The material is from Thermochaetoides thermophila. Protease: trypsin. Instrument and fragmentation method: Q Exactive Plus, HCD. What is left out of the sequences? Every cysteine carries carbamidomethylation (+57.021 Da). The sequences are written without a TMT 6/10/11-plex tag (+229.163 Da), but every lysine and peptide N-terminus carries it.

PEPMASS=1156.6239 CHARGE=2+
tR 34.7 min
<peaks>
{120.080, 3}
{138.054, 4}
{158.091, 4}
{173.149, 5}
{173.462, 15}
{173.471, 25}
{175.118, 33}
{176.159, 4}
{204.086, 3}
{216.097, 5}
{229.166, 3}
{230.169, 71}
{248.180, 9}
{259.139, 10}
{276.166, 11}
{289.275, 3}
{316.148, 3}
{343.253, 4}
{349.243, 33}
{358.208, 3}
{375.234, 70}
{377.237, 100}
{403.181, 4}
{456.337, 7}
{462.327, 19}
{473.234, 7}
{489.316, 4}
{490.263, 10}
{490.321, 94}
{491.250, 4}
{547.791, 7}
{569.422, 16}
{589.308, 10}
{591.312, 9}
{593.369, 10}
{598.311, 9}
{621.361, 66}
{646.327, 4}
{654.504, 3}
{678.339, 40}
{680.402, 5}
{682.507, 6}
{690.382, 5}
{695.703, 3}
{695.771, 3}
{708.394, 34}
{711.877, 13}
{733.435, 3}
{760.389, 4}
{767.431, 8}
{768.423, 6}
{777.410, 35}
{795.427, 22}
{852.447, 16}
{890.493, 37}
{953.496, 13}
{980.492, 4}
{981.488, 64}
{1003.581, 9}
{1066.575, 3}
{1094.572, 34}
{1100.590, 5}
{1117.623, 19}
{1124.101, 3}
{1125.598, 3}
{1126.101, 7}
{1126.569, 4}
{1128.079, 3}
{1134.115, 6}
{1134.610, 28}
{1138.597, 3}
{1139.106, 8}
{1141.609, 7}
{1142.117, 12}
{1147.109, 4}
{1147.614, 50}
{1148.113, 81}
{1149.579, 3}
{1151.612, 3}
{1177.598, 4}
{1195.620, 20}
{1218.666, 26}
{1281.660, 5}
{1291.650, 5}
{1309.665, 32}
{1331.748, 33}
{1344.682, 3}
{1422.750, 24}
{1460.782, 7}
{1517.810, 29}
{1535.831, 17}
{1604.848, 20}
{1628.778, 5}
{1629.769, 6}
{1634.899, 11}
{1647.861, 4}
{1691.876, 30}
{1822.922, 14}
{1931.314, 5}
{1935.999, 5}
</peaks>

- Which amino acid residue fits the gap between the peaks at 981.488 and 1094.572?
  Observed difference: 113.084. Matching residue: leucine or isoleucine (L/I). Residue mass: 113.084.

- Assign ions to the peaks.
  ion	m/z
y1 +R	175.12
y2 +T	276.17
y3 +V	375.23
y4 +D	490.26
y5 +T	591.31
y6 +S	678.34
y7 +V	777.41
y8 +L	890.49
y9 +I	1003.58
y10 +N	1117.62
y11 +T	1218.67
y12 +L	1331.75
y13 +E	1460.78
y14 +G	1517.81
y15 +S	1604.85
y16 +S	1691.88
y17 +M	1822.92
y18 +L	1936.00
b1 +F	377.24
b2 +L	490.32
b3 +M	621.36
b4 +S	708.39
b5 +S	795.43
b6 +G	852.45
b7 +E	981.49
b8 +L	1094.57
b9 +T	1195.62
b10 +N	1309.67
b11 +I	1422.75
b12 +L	1535.83
b13 +V	1634.90
y1-NH3	158.09
y2-NH3	259.14
y3-NH3	358.21
y4-NH3	473.23
y7-NH3	760.39
y10-NH3	1100.59
b4-H2O	690.38
b10-H2O	1291.65
a1	349.24
a2	462.33
a3	593.37
a4	680.40
a5	767.43
a7	953.50
a8	1066.58
a10	1281.66
precursor-H2O 2+	1147.61
precursor-NH3 2+	1148.11
internal-TN	216.10
internal-TDV	316.15
internal-VSTD	403.18
Imm-F	120.08
whole tag	230.17

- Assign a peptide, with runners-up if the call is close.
  FLMSSGELTNILVSTDVTR
Reliability: high
Alternative assignments: none

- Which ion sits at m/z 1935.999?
  The peak at m/z 1935.999 comes from y18, that is, the last 18 residues (LMSSGELTNILVSTDVTR), charge 1+.